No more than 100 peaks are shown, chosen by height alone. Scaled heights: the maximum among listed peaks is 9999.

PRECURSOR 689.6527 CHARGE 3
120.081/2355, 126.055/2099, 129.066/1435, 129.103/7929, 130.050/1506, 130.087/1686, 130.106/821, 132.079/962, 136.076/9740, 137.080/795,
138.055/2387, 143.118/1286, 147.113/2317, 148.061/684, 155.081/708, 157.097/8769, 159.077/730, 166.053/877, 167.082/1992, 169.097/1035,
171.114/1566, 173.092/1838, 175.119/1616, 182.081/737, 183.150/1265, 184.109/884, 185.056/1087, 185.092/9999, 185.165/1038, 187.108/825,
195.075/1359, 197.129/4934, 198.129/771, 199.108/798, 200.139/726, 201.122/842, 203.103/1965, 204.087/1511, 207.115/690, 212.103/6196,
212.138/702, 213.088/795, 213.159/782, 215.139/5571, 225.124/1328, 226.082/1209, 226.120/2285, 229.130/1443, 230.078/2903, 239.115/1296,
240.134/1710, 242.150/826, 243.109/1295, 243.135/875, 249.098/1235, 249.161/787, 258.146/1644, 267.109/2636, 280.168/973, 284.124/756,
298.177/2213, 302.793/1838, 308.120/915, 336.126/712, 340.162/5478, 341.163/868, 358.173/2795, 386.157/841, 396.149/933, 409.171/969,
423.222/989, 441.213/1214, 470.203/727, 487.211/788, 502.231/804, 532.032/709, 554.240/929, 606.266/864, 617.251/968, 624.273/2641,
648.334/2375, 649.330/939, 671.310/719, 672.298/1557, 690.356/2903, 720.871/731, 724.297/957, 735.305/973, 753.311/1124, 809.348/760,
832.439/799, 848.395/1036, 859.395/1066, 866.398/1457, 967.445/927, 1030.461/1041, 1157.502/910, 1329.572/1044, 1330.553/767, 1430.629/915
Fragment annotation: 136.076 Imm-Y, 137.080 Imm-Y iso1, 157.097 a2, 167.082 b2-H2O, 185.092 b2, 203.103 y2-H2O, 230.078 GDG internal, 280.168 b3-H2O, 298.177 b3, 340.162 y3-H2O, 341.163 y3-H2O iso1, 358.173 y3, 396.149 EHE internal, 487.211 y4, 606.266 y5-H2O, 624.273 y5, 735.305 y6-H2O, 753.311 y6, 848.395 y7-H2O, 866.398 y7, 967.445 b10, 1157.502 y10, 1329.572 y12, 1430.629 y13
Suggested sequence: SPIPNQTGDGAYLEHEHTT - 0.99
Calculated mass: 2065.9341 Da; Share of listed intensity explained: 36%; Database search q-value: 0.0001; Cleavage: one end was not made by the enzyme

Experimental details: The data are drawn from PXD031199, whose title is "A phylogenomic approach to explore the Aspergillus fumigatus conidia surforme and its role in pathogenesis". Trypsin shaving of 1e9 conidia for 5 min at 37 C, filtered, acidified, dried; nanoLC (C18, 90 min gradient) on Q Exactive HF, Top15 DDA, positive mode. Sample conditions: material: conidial surface peptides (trypsin shaving); medium: potato dextrose agar. Digestion protease: trypsin. Acquired on Q Exactive HF.